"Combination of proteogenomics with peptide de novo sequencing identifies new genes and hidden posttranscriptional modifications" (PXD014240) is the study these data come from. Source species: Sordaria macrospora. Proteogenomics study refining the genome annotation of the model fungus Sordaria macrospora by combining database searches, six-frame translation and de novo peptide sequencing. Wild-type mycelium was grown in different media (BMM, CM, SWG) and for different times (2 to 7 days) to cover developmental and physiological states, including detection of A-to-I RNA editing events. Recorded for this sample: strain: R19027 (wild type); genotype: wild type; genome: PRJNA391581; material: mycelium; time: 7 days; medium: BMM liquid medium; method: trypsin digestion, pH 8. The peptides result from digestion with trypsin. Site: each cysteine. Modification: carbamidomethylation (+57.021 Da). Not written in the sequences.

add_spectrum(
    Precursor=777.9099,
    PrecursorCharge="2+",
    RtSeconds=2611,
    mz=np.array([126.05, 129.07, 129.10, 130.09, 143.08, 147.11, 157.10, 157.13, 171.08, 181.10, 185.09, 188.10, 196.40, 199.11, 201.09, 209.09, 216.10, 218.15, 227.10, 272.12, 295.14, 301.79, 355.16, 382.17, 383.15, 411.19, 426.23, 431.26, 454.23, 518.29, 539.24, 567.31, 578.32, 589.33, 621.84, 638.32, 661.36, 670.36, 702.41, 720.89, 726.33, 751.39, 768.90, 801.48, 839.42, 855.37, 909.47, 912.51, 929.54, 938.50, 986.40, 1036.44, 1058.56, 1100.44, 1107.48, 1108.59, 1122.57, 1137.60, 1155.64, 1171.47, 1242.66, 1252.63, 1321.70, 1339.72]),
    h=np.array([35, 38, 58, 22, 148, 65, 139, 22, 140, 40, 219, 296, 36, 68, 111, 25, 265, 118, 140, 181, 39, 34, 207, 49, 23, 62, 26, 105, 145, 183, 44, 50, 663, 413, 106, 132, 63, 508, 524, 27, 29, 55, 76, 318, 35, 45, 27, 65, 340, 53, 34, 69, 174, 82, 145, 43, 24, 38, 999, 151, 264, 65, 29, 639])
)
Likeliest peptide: NTPSPEQVIASGGVAK
Conf.: 99%
Elemental formula: C66H111N19O24; Calculated monoisotopic mass: 1553.8049 Da; Precursor error: +0.2 ppm; Backbone bonds with an ion: 12 of 15; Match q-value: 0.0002; Measured neutral mass: 1553.805 Da; Specificity: one end was not made by the enzyme; Order not fixed by the main ion series: P5-E6, G12-V14
Fragment matches: y12 at 1155.64; y12^2+ at 578.32; y14 at 1339.72; y8 at 702.41; y14^2+ at 670.36; y7 at 589.33; y10 at 929.54; y9 at 801.48; a2 at 188.10; b2 at 216.10; y13 at 1242.66; int(PS) at 185.09; int(PEQ) at 355.16; y6 at 518.29; int(PEQV) at 454.23; int(PE) at 227.10; int(GV) at 157.10; y2 at 218.15; y13^2+ at 621.84; y5 at 431.26; parent-H2O^2+ at 768.90; int(TP) at 199.11; y1 at 147.11; y10-NH3 at 912.51; y14-H2O^2+ at 661.36; int(PSPE) at 411.19; y1-H2O at 129.10; int(PEQVI) at 567.31; b4-H2O at 382.17; int(TP-H2O) at 181.10; b3-H2O at 295.14; y14-H2O at 1321.70; y15^2+ at 720.89; int(PE-H2O) at 209.09; y1-NH3 at 130.09